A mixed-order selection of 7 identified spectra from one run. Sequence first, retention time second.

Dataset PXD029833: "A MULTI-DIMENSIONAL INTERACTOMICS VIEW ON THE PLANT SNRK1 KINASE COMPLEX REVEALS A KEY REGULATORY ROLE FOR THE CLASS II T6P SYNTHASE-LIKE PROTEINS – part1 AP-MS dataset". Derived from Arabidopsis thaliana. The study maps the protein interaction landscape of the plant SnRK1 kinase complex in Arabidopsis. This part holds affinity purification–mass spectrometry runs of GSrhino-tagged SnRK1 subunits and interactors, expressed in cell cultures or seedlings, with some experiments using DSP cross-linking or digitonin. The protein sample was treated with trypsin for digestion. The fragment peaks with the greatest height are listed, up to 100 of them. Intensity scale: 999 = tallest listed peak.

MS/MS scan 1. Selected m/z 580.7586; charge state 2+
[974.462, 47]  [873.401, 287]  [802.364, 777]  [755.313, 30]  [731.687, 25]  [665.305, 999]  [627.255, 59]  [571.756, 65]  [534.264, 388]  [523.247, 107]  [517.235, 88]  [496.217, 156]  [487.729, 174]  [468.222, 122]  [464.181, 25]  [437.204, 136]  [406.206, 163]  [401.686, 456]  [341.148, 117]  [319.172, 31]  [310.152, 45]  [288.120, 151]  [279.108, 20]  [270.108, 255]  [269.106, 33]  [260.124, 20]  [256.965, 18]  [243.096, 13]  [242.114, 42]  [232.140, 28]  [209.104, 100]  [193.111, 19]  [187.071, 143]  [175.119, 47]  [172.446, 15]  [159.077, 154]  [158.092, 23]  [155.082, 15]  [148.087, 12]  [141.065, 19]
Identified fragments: 175.119 (y1 +R) | 232.140 (y2 +G) | 319.172 (y3 +S) | 406.206 (y4 +S) | 534.264 (y5 +Q) | 665.305 (y6 +M) | 802.364 (y7 +H) | 401.686 (y7(2+)) | 873.401 (y8 +A) | 437.204 (y8(2+)) | 487.729 (y9(2+) +T) | 523.247 (y10(2+) +A) | 187.071 (b2 +DA) | 288.120 (b3 +T) | 496.217 (b5 +AH) | 627.255 (b6 +M) | 755.313 (b7 +Q) | 158.092 (y1-NH3) | 517.235 (y5-NH3) | 270.108 (b3-H2O) | 341.148 (b4-H2O) | 159.077 (a2) | 260.124 (a3) | 468.222 (a5) | 571.756 (parent-H2O(2+)) | 209.104 (int(AH)) | 269.106 (int(HM)) | 310.152 (int(TAH))
Sequence: DATAHMQSSGR
Posterior probability: 99%
tR = 26.4 min

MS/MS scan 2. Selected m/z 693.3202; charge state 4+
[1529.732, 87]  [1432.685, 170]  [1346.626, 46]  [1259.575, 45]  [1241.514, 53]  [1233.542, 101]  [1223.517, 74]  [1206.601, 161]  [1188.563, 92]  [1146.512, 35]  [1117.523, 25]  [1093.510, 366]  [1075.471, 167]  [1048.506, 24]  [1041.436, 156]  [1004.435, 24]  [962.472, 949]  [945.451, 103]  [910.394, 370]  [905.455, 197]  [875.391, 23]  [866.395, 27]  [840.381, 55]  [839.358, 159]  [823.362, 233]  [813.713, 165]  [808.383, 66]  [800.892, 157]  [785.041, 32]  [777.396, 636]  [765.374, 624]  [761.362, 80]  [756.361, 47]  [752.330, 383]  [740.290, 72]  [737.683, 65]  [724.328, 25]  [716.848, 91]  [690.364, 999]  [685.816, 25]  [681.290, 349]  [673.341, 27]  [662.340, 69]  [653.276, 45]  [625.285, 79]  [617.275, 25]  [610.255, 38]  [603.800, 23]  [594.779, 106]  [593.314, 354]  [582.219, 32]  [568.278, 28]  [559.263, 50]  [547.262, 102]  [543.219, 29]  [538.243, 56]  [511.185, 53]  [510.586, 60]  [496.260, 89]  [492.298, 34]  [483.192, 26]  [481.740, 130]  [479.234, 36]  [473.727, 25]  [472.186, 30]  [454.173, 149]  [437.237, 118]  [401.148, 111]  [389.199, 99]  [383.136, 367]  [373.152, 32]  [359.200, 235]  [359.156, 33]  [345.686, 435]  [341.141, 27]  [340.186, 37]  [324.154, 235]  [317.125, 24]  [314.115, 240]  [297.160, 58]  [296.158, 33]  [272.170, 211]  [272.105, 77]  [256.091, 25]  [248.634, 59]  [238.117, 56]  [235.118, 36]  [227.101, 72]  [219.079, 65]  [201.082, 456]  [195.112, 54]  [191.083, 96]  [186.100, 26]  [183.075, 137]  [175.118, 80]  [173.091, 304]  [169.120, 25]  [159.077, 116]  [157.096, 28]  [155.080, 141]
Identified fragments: 175.118 (y1 +R) | 272.170 (y2 +P) | 359.200 (y3 +S) | 496.260 (y4 +H) | 248.634 (y4(2+)) | 593.314 (y5 +P) | 297.160 (y5(2+)) | 690.364 (y6 +P) | 345.686 (y6(2+)) | 777.396 (y7 +S) | 389.199 (y7(2+)) | 905.455 (y8 +Q) | 962.472 (y9 +G) | 481.740 (y9(2+)) | 1093.510 (y10 +M) | 547.262 (y10(2+)) | 1206.601 (y11 +L) | 603.800 (y11(2+)) | 1432.685 (y13 +PE) | 716.848 (y13(2+)) | 1529.732 (y14 +P) | 765.374 (y14(2+)) | 510.586 (y14(3+)) | 800.892 (y15(2+) +A) | 813.713 (y24(3+)) | 201.082 (b2 +EA) | 1241.514 (b13) | 479.234 (y4-NH3) | 673.341 (y6-NH3) | 945.451 (y9-NH3) | 756.361 (y14-H2O(2+)) | 183.075 (b2-H2O) | 314.115 (b3-H2O) | 401.148 (b4-H2O) | 472.186 (b5-H2O) | 543.219 (b6-H2O) | 1223.517 (b13-H2O) | 173.091 (a2) | 159.077 (int(SA)) | 191.083 (int(MS-CO)) | 195.112 (int(PP)) | 219.079 (int(MS)) | 227.101 (int(PE)) | 235.118 (int(PH)) | 317.125 (int(MGQ)) | 324.154 (int(PPE)) | 340.186 (int(PEL)) | 437.237 (int(PPEL)) | 568.278 (int(PPELM))
Sequence: EAMSAASDGNHVAPPELMGQSPPHSPR
Posterior probability: 99%
tR = 37.1 min

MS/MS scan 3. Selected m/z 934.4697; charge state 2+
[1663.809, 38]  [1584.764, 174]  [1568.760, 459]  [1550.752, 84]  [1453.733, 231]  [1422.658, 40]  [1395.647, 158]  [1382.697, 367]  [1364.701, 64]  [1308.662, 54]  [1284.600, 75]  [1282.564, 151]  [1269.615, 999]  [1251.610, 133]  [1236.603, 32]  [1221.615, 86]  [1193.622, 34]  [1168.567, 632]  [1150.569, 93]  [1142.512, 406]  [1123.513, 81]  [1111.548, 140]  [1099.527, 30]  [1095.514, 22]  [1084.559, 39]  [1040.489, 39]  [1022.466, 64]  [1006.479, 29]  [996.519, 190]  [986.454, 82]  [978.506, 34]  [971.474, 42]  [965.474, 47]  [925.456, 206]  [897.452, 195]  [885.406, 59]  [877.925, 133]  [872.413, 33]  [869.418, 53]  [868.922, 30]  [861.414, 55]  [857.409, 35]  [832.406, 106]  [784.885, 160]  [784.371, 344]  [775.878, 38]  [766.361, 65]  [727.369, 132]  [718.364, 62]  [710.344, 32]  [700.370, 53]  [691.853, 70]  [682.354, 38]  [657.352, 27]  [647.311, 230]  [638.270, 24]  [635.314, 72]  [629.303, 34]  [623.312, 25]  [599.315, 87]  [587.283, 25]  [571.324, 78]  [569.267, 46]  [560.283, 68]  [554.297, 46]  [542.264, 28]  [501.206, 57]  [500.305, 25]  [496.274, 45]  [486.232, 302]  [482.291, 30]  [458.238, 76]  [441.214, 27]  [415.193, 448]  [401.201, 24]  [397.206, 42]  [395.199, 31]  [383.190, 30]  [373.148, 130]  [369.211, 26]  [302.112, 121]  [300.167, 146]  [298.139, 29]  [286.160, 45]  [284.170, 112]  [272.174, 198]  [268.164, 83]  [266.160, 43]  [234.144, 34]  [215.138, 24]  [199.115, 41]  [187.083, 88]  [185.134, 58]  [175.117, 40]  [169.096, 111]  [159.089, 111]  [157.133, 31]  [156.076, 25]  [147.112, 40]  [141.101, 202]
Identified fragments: 147.112 (y1 +K) | 284.170 (y2 +H) | 560.283 (y4 +FE) | 647.311 (y5 +S) | 784.371 (y6 +H) | 897.452 (y7 +L) | 996.519 (y8 +V) | 1111.548 (y9 +D) | 1168.567 (y10 +G) | 1269.615 (y11 +T) | 635.314 (y11(2+)) | 1382.697 (y12 +L) | 691.853 (y12(2+)) | 1453.733 (y13 +A) | 727.369 (y13(2+)) | 1568.760 (y14 +D) | 784.885 (y14(2+)) | 877.925 (y15(2+) +W) | 300.167 (b2 +LW) | 415.193 (b3 +D) | 486.232 (b4 +A) | 599.315 (b5 +L) | 700.370 (b6 +T) | 872.413 (b8 +GD) | 971.474 (b9 +V) | 1084.559 (b10 +L) | 1221.615 (b11 +H) | 1308.662 (b12 +S) | 1584.764 (b14 +FE) | 861.414 (b15(2+) +H) | 266.160 (y2-H2O) | 395.199 (y3-H2O) | 542.264 (y4-H2O) | 629.303 (y5-H2O) | 766.361 (y6-H2O) | 978.506 (y8-H2O) | 1150.569 (y10-H2O) | 1251.610 (y11-H2O) | 1364.701 (y12-H2O) | 718.364 (y13-H2O(2+)) | 1550.752 (y14-H2O) | 775.878 (y14-H2O(2+)) | 868.922 (y15-H2O(2+)) | 869.418 (y15-NH3(2+)) | 682.354 (b6-H2O) | 272.174 (a2) | 458.238 (a4) | 571.324 (a5) | 1193.622 (a11) | 925.456 (parent-H2O(2+)) | 215.138 (int(LT)) | 302.112 (int(WD)) | 373.148 (int(WDA)) | 401.201 (int(DALT)) | 501.206 (int(HSFE)) | 159.089 (immonium W)
Sequence: LWDALTGDVLHSFEHK
Posterior probability: 99%
tR = 43.5 min

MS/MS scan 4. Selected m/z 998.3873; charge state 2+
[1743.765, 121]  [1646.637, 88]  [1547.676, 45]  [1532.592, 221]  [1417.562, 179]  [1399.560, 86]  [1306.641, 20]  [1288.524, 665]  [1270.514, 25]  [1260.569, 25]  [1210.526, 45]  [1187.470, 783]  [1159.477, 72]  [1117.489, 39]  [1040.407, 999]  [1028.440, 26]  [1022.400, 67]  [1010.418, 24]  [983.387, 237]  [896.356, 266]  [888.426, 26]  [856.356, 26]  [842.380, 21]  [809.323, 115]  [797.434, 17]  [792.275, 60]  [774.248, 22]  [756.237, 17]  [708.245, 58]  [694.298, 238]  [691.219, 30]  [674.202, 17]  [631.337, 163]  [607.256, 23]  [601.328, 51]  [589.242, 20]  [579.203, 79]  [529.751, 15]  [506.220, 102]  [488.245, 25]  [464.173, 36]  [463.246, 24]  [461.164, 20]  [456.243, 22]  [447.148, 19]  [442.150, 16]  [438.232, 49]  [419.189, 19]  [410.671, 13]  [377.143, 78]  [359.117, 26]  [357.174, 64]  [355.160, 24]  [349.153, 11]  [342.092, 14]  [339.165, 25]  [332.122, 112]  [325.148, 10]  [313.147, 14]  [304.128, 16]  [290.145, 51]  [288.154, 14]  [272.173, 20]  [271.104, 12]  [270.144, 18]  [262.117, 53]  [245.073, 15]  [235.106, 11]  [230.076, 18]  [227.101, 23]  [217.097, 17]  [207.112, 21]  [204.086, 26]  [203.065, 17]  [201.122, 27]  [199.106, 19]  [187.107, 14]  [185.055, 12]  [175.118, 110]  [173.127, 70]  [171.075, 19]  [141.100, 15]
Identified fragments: 175.118 (y1 +R) | 290.145 (y2 +D) | 419.189 (y3 +E) | 506.220 (y4 +S) | 694.298 (y6 +ST) | 809.323 (y7 +D) | 896.356 (y8 +S) | 983.387 (y9 +S) | 1040.407 (y10 +G) | 1288.524 (y12 +TF) | 1417.562 (y13 +E) | 1532.592 (y14 +D) | 1646.637 (y15 +N) | 203.065 (b2 +DS) | 464.173 (b4 +FN) | 579.203 (b5 +D) | 708.245 (b6 +E) | 1022.400 (y10-H2O) | 1270.514 (y12-H2O) | 1399.560 (y13-H2O) | 185.055 (b2-H2O) | 332.122 (b3-H2O) | 447.148 (b4-NH3) | 691.219 (b6-NH3) | 207.112 (int(SF-CO)) | 217.097 (int(SF-H2O)) | 230.076 (int(ND)) | 235.106 (int(SF)) | 262.117 (int(FN)) | 359.117 (int(NDE)) | 377.143 (int(FND))
Sequence: DSFNDETFGSSDSTSEDR
Posterior probability: 99%
tR = 37.5 min

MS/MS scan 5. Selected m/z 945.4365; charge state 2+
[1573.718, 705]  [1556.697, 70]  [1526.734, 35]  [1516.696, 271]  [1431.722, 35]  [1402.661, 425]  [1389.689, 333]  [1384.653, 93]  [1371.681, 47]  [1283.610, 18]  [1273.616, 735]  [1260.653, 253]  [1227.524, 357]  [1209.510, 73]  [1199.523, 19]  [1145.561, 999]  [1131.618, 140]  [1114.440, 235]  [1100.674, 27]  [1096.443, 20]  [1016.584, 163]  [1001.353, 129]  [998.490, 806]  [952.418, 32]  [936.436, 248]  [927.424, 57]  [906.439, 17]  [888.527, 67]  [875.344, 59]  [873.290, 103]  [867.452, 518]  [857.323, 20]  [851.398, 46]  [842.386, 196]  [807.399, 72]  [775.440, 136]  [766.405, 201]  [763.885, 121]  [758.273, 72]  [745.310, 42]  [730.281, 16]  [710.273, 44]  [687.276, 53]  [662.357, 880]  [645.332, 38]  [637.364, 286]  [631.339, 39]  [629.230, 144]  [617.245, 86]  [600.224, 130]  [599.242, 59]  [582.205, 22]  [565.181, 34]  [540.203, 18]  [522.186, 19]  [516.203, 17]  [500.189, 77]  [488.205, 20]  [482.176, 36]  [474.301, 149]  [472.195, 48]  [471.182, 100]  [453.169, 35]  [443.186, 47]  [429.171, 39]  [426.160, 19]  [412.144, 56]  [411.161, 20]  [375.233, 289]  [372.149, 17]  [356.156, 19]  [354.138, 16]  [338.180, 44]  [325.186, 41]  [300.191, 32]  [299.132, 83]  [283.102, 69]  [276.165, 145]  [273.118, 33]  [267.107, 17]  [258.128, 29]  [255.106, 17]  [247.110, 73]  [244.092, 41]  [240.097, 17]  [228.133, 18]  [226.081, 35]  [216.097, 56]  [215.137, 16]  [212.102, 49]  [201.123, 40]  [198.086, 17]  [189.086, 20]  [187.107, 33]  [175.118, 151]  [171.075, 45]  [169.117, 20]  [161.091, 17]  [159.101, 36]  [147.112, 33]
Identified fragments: 175.118 (y1 +R) | 276.165 (y2 +T) | 375.233 (y3 +V) | 474.301 (y4 +V) | 637.364 (y5 +Y) | 766.405 (y6 +E) | 867.452 (y7 +T) | 998.490 (y8 +M) | 1145.561 (y9 +F) | 1273.616 (y10 +Q) | 1402.661 (y11 +E) | 1516.696 (y12 +N) | 1573.718 (y13 +G) | 851.398 (y14(2+) +Q) | 189.086 (b2 +TS) | 488.205 (b5 +QGN) | 617.245 (b6 +E) | 745.310 (b7 +Q) | 1384.653 (y11-H2O) | 1556.697 (y13-NH3) | 842.386 (y14-H2O(2+)) | 171.075 (b2-H2O) | 299.132 (b3-H2O) | 356.156 (b4-H2O) | 471.182 (b5-NH3) | 599.242 (b6-H2O) | 600.224 (b6-NH3) | 875.344 (b8-NH3) | 161.091 (a2) | 936.436 (parent-H2O(2+)) | 198.086 (int(SQ-H2O)) | 201.123 (int(VT)) | 216.097 (int(SQ)) | 226.081 (int(NE-H2O)) | 244.092 (int(NE)) | 255.106 (int(SQG-H2O)) | 273.118 (int(SQG)) | 300.191 (int(VVT)) | 354.138 (int(NEQ-H2O)) | 372.149 (int(NEQ)) | 429.171 (int(QGNE))
Sequence: TSQGNEQFMTEYVVTR
Posterior probability: 99%
tR = 41.3 min

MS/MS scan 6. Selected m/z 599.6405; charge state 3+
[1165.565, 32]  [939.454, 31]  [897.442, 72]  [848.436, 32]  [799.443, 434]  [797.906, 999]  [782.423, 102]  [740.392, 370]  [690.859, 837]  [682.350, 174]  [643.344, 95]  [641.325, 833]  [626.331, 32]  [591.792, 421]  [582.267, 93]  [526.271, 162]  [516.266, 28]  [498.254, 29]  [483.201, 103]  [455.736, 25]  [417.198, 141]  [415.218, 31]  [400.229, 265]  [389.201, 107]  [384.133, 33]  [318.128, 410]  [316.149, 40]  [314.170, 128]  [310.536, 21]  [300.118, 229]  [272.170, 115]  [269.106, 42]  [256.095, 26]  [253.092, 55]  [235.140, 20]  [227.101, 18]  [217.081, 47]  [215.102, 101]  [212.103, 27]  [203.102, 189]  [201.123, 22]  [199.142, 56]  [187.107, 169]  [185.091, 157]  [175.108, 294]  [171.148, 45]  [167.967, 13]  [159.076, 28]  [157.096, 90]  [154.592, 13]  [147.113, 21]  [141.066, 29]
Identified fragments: 272.170 (y2 +PR) | 799.443 (y7) | 400.229 (y7(2+)) | 526.271 (y9(2+) +HD) | 591.792 (y10(2+) +M) | 641.325 (y11(2+) +V) | 690.859 (y12(2+) +V) | 740.392 (y13(2+) +V) | 797.906 (y14(2+) +D) | 848.436 (y15(2+) +T) | 203.102 (b2 +TT) | 318.128 (b3 +D) | 417.198 (b4 +V) | 516.266 (b5 +V) | 626.331 (y5-NH3) | 782.423 (y7-NH3) | 897.442 (y8-NH3) | 682.350 (y12-NH3(2+)) | 185.091 (b2-H2O) | 300.118 (b3-H2O) | 498.254 (b5-H2O) | 175.108 (a2) | 389.201 (a4) | 157.096 (int(GV)) | 171.148 (int(VV-CO)) | 187.107 (int(DV-CO)) | 199.142 (int(VV)) | 201.123 (int(VT)) | 215.102 (int(DV)) | 217.081 (int(TD)) | 253.092 (int(HD)) | 269.106 (int(MH)) | 314.170 (int(DVV)) | 316.149 (int(TDV)) | 384.133 (int(MHD)) | 415.218 (int(TDVV)) | 483.201 (int(VMHD))
Sequence: TTDVVVMHDGVTNRPR
Posterior probability: 99%
tR = 33.1 min

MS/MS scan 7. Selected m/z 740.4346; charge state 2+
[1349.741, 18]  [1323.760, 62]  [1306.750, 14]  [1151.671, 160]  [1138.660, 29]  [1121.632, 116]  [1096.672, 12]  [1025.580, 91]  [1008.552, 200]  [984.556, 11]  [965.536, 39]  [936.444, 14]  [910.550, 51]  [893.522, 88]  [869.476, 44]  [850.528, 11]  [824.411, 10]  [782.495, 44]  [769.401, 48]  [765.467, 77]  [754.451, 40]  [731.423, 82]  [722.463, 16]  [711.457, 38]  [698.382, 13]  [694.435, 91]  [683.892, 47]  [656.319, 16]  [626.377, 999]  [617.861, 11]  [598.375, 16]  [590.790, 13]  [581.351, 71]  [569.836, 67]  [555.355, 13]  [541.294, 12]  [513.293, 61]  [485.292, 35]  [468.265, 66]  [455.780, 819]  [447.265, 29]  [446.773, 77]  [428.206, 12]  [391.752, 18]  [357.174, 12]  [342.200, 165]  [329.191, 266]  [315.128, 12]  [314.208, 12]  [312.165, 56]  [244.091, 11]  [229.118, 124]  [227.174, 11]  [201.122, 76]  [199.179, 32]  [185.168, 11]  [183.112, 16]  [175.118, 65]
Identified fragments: 175.118 (y1 +R) | 329.191 (y3 +PG) | 485.292 (y4 +R) | 598.375 (y5 +L) | 711.457 (y6 +L) | 782.495 (y7 +A) | 391.752 (y7(2+)) | 910.550 (y8 +Q) | 455.780 (y8(2+)) | 1025.580 (y9 +D) | 513.293 (y9(2+)) | 1138.660 (y10 +L) | 569.836 (y10(2+)) | 626.377 (y11(2+) +I) | 683.892 (y12(2+) +D) | 229.118 (b2 +ID) | 342.200 (b3 +I) | 769.401 (b7) | 1151.671 (b10 +LLR) | 312.165 (y3-NH3) | 468.265 (y4-NH3) | 581.351 (y5-NH3) | 694.435 (y6-NH3) | 765.467 (y7-NH3) | 893.522 (y8-NH3) | 447.265 (y8-NH3(2+)) | 1008.552 (y9-NH3) | 1121.632 (y10-NH3) | 617.861 (y11-NH3(2+)) | 1349.741 (y12-NH3) | 201.122 (a2) | 314.208 (a3) | 731.423 (parent-H2O(2+)) | 199.179 (int(IL-CO)) | 227.174 (int(IL)) | 244.091 (int(DQ)) | 315.128 (int(DQA)) | 357.174 (int(LDQ))
Sequence: IDILDQALLRPGR
Posterior probability: 99%
tR = 42.9 min